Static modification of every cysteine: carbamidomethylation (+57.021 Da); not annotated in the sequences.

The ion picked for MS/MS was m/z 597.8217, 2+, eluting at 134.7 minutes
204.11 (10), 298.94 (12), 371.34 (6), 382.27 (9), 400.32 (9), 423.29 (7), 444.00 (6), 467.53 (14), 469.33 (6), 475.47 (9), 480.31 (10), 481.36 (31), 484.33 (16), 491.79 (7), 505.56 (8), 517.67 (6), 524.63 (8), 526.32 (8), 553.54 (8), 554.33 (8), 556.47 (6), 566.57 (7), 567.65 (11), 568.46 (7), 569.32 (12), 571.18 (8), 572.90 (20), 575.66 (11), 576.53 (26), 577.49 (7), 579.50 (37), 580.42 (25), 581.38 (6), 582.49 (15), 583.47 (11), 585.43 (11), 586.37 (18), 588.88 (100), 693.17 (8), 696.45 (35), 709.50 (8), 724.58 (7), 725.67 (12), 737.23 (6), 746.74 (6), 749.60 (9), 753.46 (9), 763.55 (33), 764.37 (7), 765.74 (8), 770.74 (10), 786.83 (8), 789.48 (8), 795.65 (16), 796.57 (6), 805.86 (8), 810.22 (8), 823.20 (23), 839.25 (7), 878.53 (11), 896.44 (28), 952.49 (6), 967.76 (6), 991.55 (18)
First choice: (+43.01)-ALATVSEYLGK, highly likely, 90%
Modified residues: carbamylation on the N-terminus; Theoretical neutral mass: 1193.6292 Da; Share of listed intensity explained: 38%; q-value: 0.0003; Precursor neutral mass: 1193.629 Da; Stretches of unproven order: A1-L2, G10-K11
Ions assigned:
ion	m/z
precursor-18^2+	588.88
y6	696.45
b5-18	481.36
y8	896.44
b6	586.37
b9	991.55
y9^2+	484.33
y7	795.65
b8	878.53
y2	204.11
y4	480.31
b4-18	382.27
b4	400.32
y7 M+1	796.57

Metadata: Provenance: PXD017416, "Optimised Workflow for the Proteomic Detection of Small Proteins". The sample material stems from Bacillus subtilis subsp. subtilis str. 168. Conditions of this sample: strain: 168 trp+; material: cells; extract: Lys-C digest; method: LTQ Orbitrap Elite, CID. The fragmentation method was CID. Fragment m/z values are accurate only to about 0.5.